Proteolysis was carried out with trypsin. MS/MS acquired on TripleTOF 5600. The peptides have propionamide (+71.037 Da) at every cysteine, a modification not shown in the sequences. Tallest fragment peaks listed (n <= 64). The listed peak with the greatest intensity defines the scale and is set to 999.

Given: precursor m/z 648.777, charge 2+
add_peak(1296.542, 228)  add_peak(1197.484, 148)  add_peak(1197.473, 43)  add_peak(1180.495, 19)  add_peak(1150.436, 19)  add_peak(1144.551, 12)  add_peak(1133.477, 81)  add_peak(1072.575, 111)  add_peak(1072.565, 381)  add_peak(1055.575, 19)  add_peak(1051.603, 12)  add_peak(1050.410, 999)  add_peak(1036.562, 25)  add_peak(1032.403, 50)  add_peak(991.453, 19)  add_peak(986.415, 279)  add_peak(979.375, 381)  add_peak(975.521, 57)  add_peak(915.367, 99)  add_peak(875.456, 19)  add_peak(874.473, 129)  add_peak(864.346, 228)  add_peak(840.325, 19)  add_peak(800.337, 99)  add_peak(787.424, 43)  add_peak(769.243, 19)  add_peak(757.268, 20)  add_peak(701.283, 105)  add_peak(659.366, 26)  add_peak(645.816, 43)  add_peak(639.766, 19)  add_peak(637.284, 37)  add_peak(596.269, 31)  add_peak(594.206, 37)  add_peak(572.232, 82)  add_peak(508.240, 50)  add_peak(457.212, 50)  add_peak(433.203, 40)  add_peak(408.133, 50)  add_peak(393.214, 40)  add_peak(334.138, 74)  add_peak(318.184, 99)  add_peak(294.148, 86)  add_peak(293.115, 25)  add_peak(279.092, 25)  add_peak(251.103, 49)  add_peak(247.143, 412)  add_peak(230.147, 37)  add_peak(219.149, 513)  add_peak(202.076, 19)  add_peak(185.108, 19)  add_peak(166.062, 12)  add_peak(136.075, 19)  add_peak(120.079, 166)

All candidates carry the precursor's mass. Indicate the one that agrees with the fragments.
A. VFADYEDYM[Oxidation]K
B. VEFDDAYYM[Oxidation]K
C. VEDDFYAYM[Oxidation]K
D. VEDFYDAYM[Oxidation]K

A, which is VFADYEDYM[Oxidation]K.

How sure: 0.99
Ion assignments: 294.148 -> y2, 457.212 -> y3, 572.232 -> y4, 701.283 -> y5, 864.346 -> y6, 979.375 -> y7, 1050.410 -> y8, 1197.473 -> y9, 247.143 -> b2, 318.184 -> b3, 433.203 -> b4, 596.269 -> b5, 840.325 -> b7, 1150.436 -> b9, 393.214 -> y3-CH4SO, 508.240 -> y4-CH4SO, 637.284 -> y5-CH4SO, 915.367 -> y7-CH4SO, 986.415 -> y8-CH4SO, 1032.403 -> y8-H2O, 1133.477 -> y9-CH4SO, 219.149 -> a2, 639.766 -> prec-H2O^2, 1296.542 -> prec, 293.115 -> internal YE, 334.138 -> internal FAD, 120.079 -> F immonium, 136.075 -> Y immonium